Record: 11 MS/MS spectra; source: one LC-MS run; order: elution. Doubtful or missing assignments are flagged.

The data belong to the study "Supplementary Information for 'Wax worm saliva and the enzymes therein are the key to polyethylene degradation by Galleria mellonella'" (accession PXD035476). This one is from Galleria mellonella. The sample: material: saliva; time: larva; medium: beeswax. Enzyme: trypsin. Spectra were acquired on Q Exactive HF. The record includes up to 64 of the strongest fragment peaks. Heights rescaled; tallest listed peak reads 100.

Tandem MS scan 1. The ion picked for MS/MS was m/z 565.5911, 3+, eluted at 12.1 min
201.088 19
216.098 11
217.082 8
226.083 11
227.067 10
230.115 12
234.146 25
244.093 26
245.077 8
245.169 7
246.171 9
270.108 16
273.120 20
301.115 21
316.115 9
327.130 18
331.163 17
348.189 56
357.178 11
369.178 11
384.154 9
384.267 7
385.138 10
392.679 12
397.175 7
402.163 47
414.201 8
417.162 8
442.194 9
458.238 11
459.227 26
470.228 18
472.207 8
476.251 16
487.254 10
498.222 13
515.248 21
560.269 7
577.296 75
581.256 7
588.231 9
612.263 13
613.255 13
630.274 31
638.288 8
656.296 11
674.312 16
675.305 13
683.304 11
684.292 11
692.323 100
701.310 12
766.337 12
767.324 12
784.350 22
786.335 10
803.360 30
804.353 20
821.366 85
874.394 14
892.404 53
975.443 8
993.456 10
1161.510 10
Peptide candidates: {"TGNEIDATAEDTQNSK via the M+1 peak": "secure"}
Peak annotations:
y2+: 234.146
y3+: 348.189
y4+: 476.251
y5+: 577.296
y6+: 692.323
y7+: 821.366
y8+: 892.404
y9+: 993.456
b3+: 273.120
b4+: 402.163
b5+: 515.248
b6+: 630.274
b7+: 701.310
y3-NH3+: 331.163
y4-H2O+: 458.238
y4-NH3++: 230.115
y5-NH3+: 560.269
y6-H2O+: 674.312
y7-H2O+: 803.360
y8-H2O+: 874.394
y9-H2O+: 975.443
y11-H2O+: 1161.510
y11-H2O++: 581.256
y12-NH3++: 638.288
b4-H2O+: 384.154
b4-NH3+: 385.138
b5-NH3+: 498.222
b6-H2O+: 612.263
b6-NH3+: 613.255
b7-H2O+: 683.304
b7-NH3+: 684.292
b8-H2O+: 784.350
a5+: 487.254
int. AE: 201.088
int. NE-CO: 216.098
int. DT: 217.082
int. NE-H2O: 226.083
int. ED-H2O: 227.067
int. NE: 244.093
int. ED: 245.077
int. GNE: 301.115
int. AED: 316.115
int. NEI: 357.178
int. GNEI: 414.201
int. TAED: 417.162
int. NEID: 472.207

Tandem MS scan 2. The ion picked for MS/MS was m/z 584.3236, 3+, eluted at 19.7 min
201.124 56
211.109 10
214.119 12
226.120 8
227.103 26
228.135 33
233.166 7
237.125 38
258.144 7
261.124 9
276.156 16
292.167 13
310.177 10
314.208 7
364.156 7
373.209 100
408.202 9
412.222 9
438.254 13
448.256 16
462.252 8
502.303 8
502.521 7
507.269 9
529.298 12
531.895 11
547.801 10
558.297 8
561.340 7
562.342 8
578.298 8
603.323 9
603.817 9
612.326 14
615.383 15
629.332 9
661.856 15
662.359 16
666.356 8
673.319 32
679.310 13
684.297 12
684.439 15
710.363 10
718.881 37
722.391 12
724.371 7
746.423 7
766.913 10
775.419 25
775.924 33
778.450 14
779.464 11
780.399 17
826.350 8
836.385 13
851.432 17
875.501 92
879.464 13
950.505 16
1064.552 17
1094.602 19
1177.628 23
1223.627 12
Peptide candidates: {"SILNVESKVNHGVPEK via the M+1 peak": "secure"}
Peak annotations:
y2+: 276.156
y3+: 373.209
y5+: 529.298
y6+: 666.356
y7+: 780.399
y8+: 879.464
y10+: 1094.602
y10++: 547.801
y11+: 1223.627
y11++: 612.326
y12++: 661.856
y13++: 718.881
y14++: 775.419
b2+: 201.124
b3+: 314.208
y2-H2O+: 258.144
y11-H2O++: 603.323
y13-NH3++: 710.363
y14-NH3++: 766.913
int. VNHG: 408.202
y12++ iso1: 662.359
y14++ iso1: 775.924

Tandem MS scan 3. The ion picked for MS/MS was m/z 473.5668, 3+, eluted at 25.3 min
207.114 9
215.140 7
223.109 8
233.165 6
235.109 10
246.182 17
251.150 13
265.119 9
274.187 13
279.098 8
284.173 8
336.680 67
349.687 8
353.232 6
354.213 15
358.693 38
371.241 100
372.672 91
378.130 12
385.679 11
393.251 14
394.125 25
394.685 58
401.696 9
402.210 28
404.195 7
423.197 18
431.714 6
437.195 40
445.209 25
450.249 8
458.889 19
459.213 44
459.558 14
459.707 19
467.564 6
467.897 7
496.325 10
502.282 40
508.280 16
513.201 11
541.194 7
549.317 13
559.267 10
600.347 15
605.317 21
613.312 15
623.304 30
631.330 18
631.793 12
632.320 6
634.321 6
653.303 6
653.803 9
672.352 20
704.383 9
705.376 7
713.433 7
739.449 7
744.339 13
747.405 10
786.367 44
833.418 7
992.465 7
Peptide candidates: {"ILLHTGDEMPVR with a calcium ion in place of two protons (+37.947 Da) (unlocalised)": "uncertain"}
Peak annotations:
y2+: 274.187
y3+: 371.241
y4+: 502.282
y5+: 631.330
y11++: 653.303
b7++: 394.685
b8++: 459.213
y3-H2O+: 353.232
y3-NH3+: 354.213
y5-H2O+: 613.312
b7-H2O++: 385.679
prec-H2O+++: 467.564
prec-H2O+++ iso1: 467.897
y11++ iso1: 653.803

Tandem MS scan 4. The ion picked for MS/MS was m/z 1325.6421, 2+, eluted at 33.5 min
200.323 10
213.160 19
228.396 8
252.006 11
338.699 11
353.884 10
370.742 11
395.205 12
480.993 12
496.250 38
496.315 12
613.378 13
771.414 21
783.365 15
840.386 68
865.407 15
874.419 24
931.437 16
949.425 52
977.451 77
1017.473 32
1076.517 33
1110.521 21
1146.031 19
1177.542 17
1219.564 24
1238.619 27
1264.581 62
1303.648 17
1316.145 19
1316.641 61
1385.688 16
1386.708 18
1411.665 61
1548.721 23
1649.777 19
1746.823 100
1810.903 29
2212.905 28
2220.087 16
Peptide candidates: {"VLFAGEATN[Deamidated]PTHFSTVHGASETGYR": "uncertain", "VLFAGEATNPTHFSTVHGASETGYR via the M+1 peak": "outside chance"}
Peak annotations under the best match:
y3+: 395.205
y4+: 496.250
y7+: 783.365
y8+: 840.386
y9+: 977.451
y10+: 1076.517
y12+: 1264.581
y13+: 1411.665
y14+: 1548.721
y15+: 1649.777
y16+: 1746.823
y17++: 931.437
y19++: 1017.473
y21++: 1110.521
y22++: 1146.031
y23++: 1219.564
b2+: 213.160
b17+: 1810.903
y16-NH3++: 865.407
b8-H2O+: 771.414
prec-H2O++: 1316.641

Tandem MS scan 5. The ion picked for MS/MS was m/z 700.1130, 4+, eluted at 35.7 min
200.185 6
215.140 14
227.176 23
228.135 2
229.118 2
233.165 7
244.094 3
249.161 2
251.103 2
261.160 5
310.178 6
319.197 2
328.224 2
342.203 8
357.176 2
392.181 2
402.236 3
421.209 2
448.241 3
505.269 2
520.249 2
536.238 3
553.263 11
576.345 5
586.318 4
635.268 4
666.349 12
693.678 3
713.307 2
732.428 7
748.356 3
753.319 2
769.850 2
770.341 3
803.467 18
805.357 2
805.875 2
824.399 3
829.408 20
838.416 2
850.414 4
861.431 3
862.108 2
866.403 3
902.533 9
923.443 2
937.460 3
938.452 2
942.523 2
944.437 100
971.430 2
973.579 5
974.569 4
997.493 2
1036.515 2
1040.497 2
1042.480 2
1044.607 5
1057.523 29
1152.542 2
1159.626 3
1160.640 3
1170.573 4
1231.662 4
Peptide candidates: {"TIIFENPHGAAVDSNADAAVAGVKETAK via the M+1 peak": "probable"}
Peak annotations:
y3+: 319.197
y4+: 448.241
y5+: 576.345
y7+: 732.428
y8+: 803.467
y8++: 402.236
y9+: 902.533
y10+: 973.579
y11+: 1044.607
y12+: 1159.626
y22+++: 693.678
y26+++: 861.431
b2+: 215.140
b3+: 328.224
b9++: 505.269
b20++: 997.493
y18-NH3++: 850.414
y24-H2O++: 1152.542
b5-H2O+: 586.318
int. VAG: 228.135
int. AAVD: 357.176

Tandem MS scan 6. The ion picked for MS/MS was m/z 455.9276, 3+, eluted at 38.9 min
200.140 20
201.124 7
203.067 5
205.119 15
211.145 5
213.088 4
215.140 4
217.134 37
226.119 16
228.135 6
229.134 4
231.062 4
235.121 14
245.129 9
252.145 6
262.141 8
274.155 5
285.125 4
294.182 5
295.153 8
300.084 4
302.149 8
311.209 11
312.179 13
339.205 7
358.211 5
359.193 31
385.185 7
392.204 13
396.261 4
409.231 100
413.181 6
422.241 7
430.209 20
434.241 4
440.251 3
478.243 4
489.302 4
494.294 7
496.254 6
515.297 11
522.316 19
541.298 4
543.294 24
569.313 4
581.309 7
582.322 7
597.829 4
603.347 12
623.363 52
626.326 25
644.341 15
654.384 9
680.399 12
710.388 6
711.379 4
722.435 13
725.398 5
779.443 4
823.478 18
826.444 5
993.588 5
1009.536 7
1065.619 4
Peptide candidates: {"[Carbamidomethyl]-FPAGITVTLPHR": "favoured"}
Peak annotations:
y2+: 312.179
y3+: 409.231
y3++: 205.119
y4+: 522.316
y5+: 623.363
y6+: 722.435
y7+: 823.478
y9+: 993.588
b2+: 302.149
b4+: 430.209
b5+: 543.294
b6+: 644.341
y2-NH3+: 295.153
y3-NH3+: 392.204
b6-H2O+: 626.326
b7-H2O+: 725.398
b8-H2O+: 826.444
a2+: 274.155
a5+: 515.297
int. TV: 201.124
int. LP: 211.145
int. IT: 215.140
int. PAG: 226.119
int. PH: 235.121
int. PAGI: 339.205
int. PAGIT: 440.251

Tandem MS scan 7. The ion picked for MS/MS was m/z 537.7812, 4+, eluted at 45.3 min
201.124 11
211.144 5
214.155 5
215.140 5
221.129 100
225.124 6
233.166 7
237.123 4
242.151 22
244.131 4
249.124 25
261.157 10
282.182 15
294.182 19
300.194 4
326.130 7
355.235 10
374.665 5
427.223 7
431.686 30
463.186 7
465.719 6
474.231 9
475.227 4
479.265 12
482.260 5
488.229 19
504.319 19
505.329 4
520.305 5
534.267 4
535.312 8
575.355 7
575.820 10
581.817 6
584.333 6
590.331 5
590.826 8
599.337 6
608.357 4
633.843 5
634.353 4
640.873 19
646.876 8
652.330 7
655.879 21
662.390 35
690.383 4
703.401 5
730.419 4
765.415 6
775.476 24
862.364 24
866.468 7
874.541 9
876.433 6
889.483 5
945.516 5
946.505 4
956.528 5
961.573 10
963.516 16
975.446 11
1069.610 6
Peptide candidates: {"[Carbamidomethyl]-MHHVADNIPIPTLDYLNK": "outside chance", "MH[Carbamidomethyl]HVADNIPIPTLDYLNK": "outside chance", "M[Carbamidomethyl]HHVADNIPIPTLDYLNK": "outside chance"}
Peak annotations under the best match:
y2+: 261.157
y5+: 652.330
y6+: 765.415
y7+: 866.468
y8+: 963.516
y8++: 482.260
b2+: 326.130
b3+: 463.186
b6++: 374.665
b7+: 862.364
b7++: 431.686
b8+: 975.446
b8++: 488.229
y2-NH3+: 244.131
y8-H2O+: 945.516

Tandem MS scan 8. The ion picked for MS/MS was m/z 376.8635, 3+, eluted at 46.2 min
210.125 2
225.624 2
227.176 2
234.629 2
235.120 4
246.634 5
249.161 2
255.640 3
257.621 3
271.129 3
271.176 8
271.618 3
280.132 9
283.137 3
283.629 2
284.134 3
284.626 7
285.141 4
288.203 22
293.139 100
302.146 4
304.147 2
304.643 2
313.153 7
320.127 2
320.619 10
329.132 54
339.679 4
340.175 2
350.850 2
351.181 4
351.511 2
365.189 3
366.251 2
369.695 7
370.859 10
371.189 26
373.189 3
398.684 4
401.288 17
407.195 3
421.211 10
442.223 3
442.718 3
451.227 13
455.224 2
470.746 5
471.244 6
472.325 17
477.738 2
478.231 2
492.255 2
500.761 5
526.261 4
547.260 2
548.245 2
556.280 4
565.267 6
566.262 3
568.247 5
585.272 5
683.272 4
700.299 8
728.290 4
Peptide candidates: {"QVYLDALLR + a calcium ion in place of two protons (+37.947 Da) (site open)": "probable"}
Peak annotations:
y2+: 288.203
y3+: 401.288
y4+: 472.325
y5++: 313.153
y6++: 369.695
y7++: 451.227
y8++: 500.761
b6+: 728.290
y2-NH3+: 271.176
y5-H2O++: 304.147
y5-NH3++: 304.643
y7-H2O++: 442.223
y7-NH3++: 442.718
b2-H2O+: 210.125
b3-H2O+: 373.189
a6+: 700.299
prec-H2O+++: 370.859
prec-NH3+++: 371.189

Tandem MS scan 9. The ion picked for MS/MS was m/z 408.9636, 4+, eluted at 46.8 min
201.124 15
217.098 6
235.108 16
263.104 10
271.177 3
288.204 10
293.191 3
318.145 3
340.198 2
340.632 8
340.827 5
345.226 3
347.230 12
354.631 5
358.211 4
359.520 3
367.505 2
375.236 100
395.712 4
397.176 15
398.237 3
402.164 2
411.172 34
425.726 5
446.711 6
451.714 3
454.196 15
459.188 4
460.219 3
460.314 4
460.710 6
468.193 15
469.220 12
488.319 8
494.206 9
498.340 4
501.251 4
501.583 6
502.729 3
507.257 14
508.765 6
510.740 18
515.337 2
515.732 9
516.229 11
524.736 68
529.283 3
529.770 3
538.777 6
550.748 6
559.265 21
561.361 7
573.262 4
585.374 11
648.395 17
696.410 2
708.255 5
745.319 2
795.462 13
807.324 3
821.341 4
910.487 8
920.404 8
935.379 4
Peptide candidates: {"LSNELPEVQPLSLR plus a calcium ion in place of two protons (+37.947 Da), site not determined": "probable"}
Peak annotations:
y2+: 288.204
y3+: 375.236
y4+: 488.319
y5+: 585.374
y5++: 293.191
y9++: 538.777
b2+: 201.124
b7+: 821.341
b8+: 920.404
y2-NH3+: 271.177
y3-NH3+: 358.211
y6-NH3+: 696.410
y7-NH3++: 398.237
y9-H2O++: 529.770

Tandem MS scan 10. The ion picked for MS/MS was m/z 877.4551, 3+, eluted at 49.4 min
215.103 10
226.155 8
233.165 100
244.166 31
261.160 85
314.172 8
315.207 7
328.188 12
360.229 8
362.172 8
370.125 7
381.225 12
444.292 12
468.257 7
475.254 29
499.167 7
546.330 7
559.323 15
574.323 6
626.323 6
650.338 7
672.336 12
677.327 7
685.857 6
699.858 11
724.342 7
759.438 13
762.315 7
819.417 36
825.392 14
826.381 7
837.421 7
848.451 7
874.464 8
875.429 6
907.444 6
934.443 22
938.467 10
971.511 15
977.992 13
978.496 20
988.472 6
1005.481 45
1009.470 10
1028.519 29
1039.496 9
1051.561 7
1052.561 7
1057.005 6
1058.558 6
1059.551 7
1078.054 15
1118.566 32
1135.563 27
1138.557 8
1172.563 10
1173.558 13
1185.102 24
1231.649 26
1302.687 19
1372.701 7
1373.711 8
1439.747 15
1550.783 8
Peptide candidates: {"FLVDVTGSDKQHALIADFGFSHPK via the M+1 peak": "secure"}
Peak annotations:
y2+: 244.166
y3+: 381.225
y4+: 468.257
y9+: 1005.481
y10+: 1118.566
y11+: 1231.649
y12+: 1302.687
y13+: 1439.747
y18++: 977.992
y19++: 1028.519
y20++: 1078.054
y21++: 1135.563
y22++: 1185.102
b2+: 261.160
b3+: 360.229
b4+: 475.254
b5+: 574.323
b13++: 699.858
b16++: 848.451
y2-H2O+: 226.155
y14-NH3+: 1550.783
a2+: 233.165
a5+: 546.330
int. VD: 215.103
int. VDV: 314.172
int. LVD: 328.188
y18++ iso1: 978.496

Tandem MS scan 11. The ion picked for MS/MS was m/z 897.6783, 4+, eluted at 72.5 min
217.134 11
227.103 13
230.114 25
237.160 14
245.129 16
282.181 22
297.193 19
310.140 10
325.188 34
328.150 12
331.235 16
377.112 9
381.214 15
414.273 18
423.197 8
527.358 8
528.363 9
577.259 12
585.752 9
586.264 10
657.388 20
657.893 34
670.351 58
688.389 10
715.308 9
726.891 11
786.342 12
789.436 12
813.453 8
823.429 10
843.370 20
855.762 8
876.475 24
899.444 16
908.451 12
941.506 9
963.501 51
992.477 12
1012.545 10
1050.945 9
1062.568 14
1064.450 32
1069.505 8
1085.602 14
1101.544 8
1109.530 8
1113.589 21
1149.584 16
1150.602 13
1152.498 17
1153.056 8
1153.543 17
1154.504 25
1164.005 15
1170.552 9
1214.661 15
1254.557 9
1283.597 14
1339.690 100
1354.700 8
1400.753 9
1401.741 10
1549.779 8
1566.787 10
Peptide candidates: {"GVEHYEAGPETISC[Carbamidomethyl]EIFGEPTLSVSSTLEDALK and a sodium ion in place of a proton (+21.982 Da), position not fixed by the fragments": "probable"}
Peak annotations:
y3+: 331.235
y6+: 688.389
y7+: 789.436
y8+: 876.475
y9+: 963.501
y10+: 1062.568
y11+: 1149.584
y17++: 908.451
y20++: 1109.530
y21++: 1153.056
b4+: 423.197
b5+: 586.264
b6+: 715.308
b7+: 786.342
b8+: 843.370
b11++: 585.752
b12+: 1283.597
b19++: 1064.450
y17-H2O++: 899.444
b11-H2O+: 1152.498
b21-H2O++: 1154.504
b23-H2O++: 1254.557
int. PET-H2O: 310.140
int. PET: 328.150
int. SC[Carbamidomethyl]E: 377.112